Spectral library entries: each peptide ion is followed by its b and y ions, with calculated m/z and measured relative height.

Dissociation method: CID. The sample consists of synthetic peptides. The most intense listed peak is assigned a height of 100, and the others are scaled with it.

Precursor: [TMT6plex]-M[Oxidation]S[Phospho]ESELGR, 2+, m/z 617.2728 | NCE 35
345.224=100 = y3
690.342=96 = y6
561.299=89 = y5
889.321=37 = b5
474.267=35 = y4
544.204=31 = b2
377.206=25 = b1
673.247=24 = b3
1002.405=24 = b6
1059.427=20 = b7
232.140=16 = y2
857.340=15 = y7
760.279=14 = b4
429.174=11 = y7++
175.119=10 = y1
237.637=1 = y4++

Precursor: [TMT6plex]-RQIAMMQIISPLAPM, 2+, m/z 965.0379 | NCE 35
841.986=100 = b13++
806.467=45 = b12++
701.399=23 = b10++
657.883=12 = b9++
1314.759=12 = b9
1401.791=11 = b10
601.341=9 = b8++
1682.965=8 = b13
544.799=5 = b7++
1201.675=5 = b8
829.492=4 = b5
890.512=4 = b14++
528.285=3 = y5
1088.591=3 = b7
615.317=2 = y6
627.414=2 = b3
698.451=2 = b4
749.925=2 = b11++
1611.928=2 = b12

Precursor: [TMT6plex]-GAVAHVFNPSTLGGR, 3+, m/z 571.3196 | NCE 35
333.200=100 = b5++
382.734=78 = b6++
687.378=66 = y7
528.334=61 = b4
948.490=51 = y9
513.290=50 = b8++
801.421=38 = y8
456.269=34 = b7++
665.393=22 = b5
457.297=11 = b3
1047.558=8 = y10
252.150=7 = y5++
590.326=6 = y6
503.294=5 = y5
561.817=5 = b9++
764.462=4 = b6
289.162=3 = y3
344.193=3 = y7++
402.246=3 = y4
524.283=3 = y10++
592.812=3 = y11++
655.856=3 = b11++
769.420=3 = b14++
175.119=2 = y1
358.229=2 = b2
401.214=2 = y8++
474.749=2 = y9++
1025.573=2 = b8
605.333=1 = b10++
628.331=1 = y12++
712.398=1 = b12++
740.909=1 = b13++
911.530=1 = b7

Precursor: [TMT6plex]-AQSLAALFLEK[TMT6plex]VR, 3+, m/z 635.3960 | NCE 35
873.572=100 = y5
865.534=59 = b12++
602.884=44 = y8++
771.456=37 = b6
802.490=31 = y12++
816.000=31 = b11++
884.540=22 = b7
629.382=20 = b4
700.419=19 = b5
510.824=16 = y6++
316.226=14 = y3++
516.298=14 = b3
738.461=13 = y11++
760.488=13 = y4
1020.640=12 = y6
1273.735=8 = b10
301.207=7 = b1
567.366=7 = y7++
429.266=5 = b2
437.290=5 = y5++
1031.609=5 = b8
1275.799=5 = y9
694.945=4 = y10++
1133.724=4 = y7
1204.761=4 = y8
380.748=3 = y4++
638.403=3 = y9++
274.187=2 = y2
631.445=2 = y3
1144.693=1 = b9

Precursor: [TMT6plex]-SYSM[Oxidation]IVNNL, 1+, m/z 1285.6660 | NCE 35
926.485=100 = b6
1154.571=85 = b8
827.417=64 = b5
1040.528=57 = b7
714.333=35 = b4
567.298=22 = b3
480.266=12 = b2
969.471=3 = y8

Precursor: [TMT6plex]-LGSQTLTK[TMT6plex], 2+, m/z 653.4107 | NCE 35
963.567=100 = y7
376.276=73 = y1
477.323=73 = y2
343.254=58 = b1
691.455=52 = y4
590.407=45 = y3
829.498=42 = b6
615.366=40 = b4
930.546=40 = b7
716.414=35 = b5
487.308=28 = b3
400.276=25 = b2
906.546=25 = y6
819.514=22 = y5
453.777=1 = y6++

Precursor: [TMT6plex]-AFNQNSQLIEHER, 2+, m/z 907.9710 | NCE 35
1374.721=100 = b10
820.915=86 = b12++
1245.679=84 = b9
891.452=75 = b6
441.220=66 = y3
804.420=62 = b5
1019.511=60 = b7
1132.595=60 = b8
1011.522=59 = y8
1640.823=52 = b12
570.263=50 = y4
796.431=39 = y6
1125.565=38 = y9
690.377=32 = b4
756.394=31 = b11++
1514.735=28 = y12
1253.623=27 = y10
1367.666=27 = y11
301.207=26 = b1
562.319=26 = b3
683.347=25 = y5
924.490=19 = y7
448.276=14 = b2
1511.780=11 = b11
757.871=10 = y12++
563.286=8 = y9++
684.337=5 = y11++
627.315=3 = y10++

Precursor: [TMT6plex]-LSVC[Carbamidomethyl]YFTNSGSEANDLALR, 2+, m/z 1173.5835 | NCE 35
472.324=100 = y4
1132.559=85 = y11
1874.843=81 = b15
999.517=78 = b6
1347.650=67 = y13
1817.812=63 = y16
852.449=56 = b5
1494.718=56 = y14
772.431=52 = y7
689.385=44 = b4
1100.565=41 = b7
1657.782=41 = y15
1574.736=37 = b12
529.355=33 = b3
1045.527=33 = y10
1246.602=33 = y12
1214.608=30 = b8
430.286=26 = b2
1301.640=26 = b9
901.474=22 = y8
701.394=19 = y6
988.506=19 = y9
1759.816=19 = b14
1358.661=15 = b10
1987.927=15 = b16
343.254=11 = b1
359.240=11 = y3
587.351=11 = y5
829.394=11 = y15++
1645.773=11 = b13
1916.881=11 = y17
674.329=7 = y13++
1002.460=7 = y18++
1445.693=7 = b11

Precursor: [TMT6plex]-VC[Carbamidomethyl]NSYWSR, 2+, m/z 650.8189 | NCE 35
853.408=100 = b5
972.399=80 = y7
1039.487=46 = b6
690.344=38 = b4
1126.519=36 = b7
329.239=25 = b1
603.312=18 = b3
812.369=17 = y6
489.269=16 = b2
698.326=16 = y5
611.294=14 = y4
448.230=7 = y3
262.151=5 = y2

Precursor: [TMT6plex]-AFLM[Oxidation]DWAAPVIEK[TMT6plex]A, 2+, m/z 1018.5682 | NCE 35
885.561=100 = y6
974.044=79 = b13++
1213.714=79 = y9
956.598=62 = y7
823.422=60 = b5
1151.576=43 = b8
561.360=28 = b3
1080.539=25 = b7
1027.635=20 = y8
1328.741=18 = y10
447.313=17 = y2
448.276=17 = b2
576.355=14 = y3
689.440=14 = y4
1009.501=13 = b6
708.395=9 = b4
1475.777=8 = y11
1589.823=8 = b12
788.508=7 = y5
1347.697=6 = b10
1460.781=6 = b11
868.468=4 = y13++
1588.861=4 = y12
301.207=3 = b1
1248.628=3 = b9
1735.929=3 = y13
738.392=2 = y11++

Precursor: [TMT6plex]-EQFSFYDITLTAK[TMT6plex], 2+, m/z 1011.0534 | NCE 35
1146.531=100 = b7
875.576=84 = y6
376.276=31 = y1
1153.667=31 = y8
868.440=30 = b5
762.492=29 = y5
721.372=28 = b4
990.603=26 = y7
447.313=23 = y2
548.361=23 = y3
487.271=21 = b2
1645.831=20 = b12
661.445=19 = y4
359.213=18 = b1
1300.735=18 = y9
1387.767=18 = y10
634.340=17 = b3
1259.615=17 = b8
1360.662=16 = b9
1534.835=16 = y11
1031.504=15 = b6
1473.746=15 = b10
1662.894=9 = y12
1574.794=8 = b11
831.951=4 = y12++
495.805=1 = y7++

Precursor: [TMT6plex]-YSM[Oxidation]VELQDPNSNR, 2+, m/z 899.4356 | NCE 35
587.290=100 = y5
1211.582=55 = b8
855.412=5 = b5
943.459=5 = y8
1072.502=2 = y9
1096.555=2 = b7

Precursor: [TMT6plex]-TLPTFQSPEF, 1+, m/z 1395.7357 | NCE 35
1004.561=100 = b7
917.529=66 = b6
1230.657=47 = b9
952.441=33 = y8
789.471=24 = b5
444.302=16 = b2
1065.525=15 = y9
642.402=11 = b4
479.214=1 = y4
541.355=1 = b3
754.341=1 = y6
1101.614=1 = b8